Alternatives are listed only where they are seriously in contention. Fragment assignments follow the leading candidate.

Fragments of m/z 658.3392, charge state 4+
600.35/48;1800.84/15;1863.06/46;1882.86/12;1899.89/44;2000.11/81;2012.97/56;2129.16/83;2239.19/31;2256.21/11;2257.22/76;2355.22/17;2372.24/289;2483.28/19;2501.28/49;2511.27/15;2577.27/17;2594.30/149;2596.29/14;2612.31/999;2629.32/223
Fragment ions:
2372.24: y_19
2129.16: y_17
2000.11: y_16
2257.22: y_18
2012.97: b_16-H2O
2501.28: y_20
600.35: y_5
1863.06: y_15
1899.89: b_15-H2O
2239.19: y_18-H2O
2483.28: y_20-H2O
2355.22: y_19-NH3
1800.84: b_14-H2O
Match: EEDQEHTYRVVRFEVIPQSIR (0.90)
Modifications: none
Elemental formula: C115H180N34O37
Calculated mass: 2629.3249 Da
Precursor mass error: +1.1 ppm
Matched intensity: 37%
Cleavages seen: 7 of 20
From protein: Transmembrane 9 superfamily member 4 (TM9SF4, Q92544)
Protein positions: 195-215
Neutral mass: 2629.328 Da
Residues whose order the peaks leave open: T7-I16, P17-R21

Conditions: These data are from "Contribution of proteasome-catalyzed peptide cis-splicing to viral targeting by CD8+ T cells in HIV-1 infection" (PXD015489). Species: Homo sapiens. Conditions of this sample: strain: C8166; material: T cell line cells; treatment: uninfected; extract: HLA class I-bound peptides (W6/32 immunoprecipitation). No protease was used to prepare these peptides. The instrument in this experiment was Orbitrap Fusion Lumos.